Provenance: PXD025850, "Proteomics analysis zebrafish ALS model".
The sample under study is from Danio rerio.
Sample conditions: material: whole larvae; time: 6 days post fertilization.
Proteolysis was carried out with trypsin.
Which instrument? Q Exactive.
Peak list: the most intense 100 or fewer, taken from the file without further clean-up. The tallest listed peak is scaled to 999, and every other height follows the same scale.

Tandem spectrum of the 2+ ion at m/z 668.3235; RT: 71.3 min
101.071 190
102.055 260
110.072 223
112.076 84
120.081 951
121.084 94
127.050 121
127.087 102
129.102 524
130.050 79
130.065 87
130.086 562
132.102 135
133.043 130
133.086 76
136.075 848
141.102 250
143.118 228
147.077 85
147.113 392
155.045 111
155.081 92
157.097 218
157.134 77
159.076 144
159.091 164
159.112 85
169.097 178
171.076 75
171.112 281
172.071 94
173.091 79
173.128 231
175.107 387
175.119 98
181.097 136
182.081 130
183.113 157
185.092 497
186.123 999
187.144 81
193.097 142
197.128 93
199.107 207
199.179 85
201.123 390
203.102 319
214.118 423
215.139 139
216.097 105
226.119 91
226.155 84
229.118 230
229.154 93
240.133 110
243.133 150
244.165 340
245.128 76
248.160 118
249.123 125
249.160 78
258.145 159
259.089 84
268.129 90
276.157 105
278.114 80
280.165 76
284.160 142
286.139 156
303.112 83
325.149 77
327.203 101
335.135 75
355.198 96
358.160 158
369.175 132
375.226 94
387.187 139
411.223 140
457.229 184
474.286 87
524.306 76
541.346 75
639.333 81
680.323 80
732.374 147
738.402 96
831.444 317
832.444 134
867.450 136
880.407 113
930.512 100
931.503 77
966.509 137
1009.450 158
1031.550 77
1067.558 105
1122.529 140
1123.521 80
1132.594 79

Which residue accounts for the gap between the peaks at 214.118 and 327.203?
Spacing 113.085 -> leucine or isoleucine (L/I), residue mass 113.084.

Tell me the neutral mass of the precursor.
Computed: 1334.632 Da. Method: (m/z − 1.00728) × 2.

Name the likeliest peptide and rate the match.
NVLEEASGYEPK (almost certain)

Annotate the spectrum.
102.06  Imm-E
129.10  y1-H2O
130.09  y1-NH3
136.08  Imm-Y
147.11  y1
186.12  a2
214.12  b2
216.10  internal ASG
226.16  y2-H2O
244.17  y2
327.20  b3
355.20  y3-H2O
680.32  y6
880.41  y8
1009.45  y9
1122.53  y10

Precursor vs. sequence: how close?
The expected m/z is 668.3250, making the error -2.2 ppm.

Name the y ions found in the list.
y1, y2, y6, y8, y9 and y10.

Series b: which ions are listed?
b2 and b3.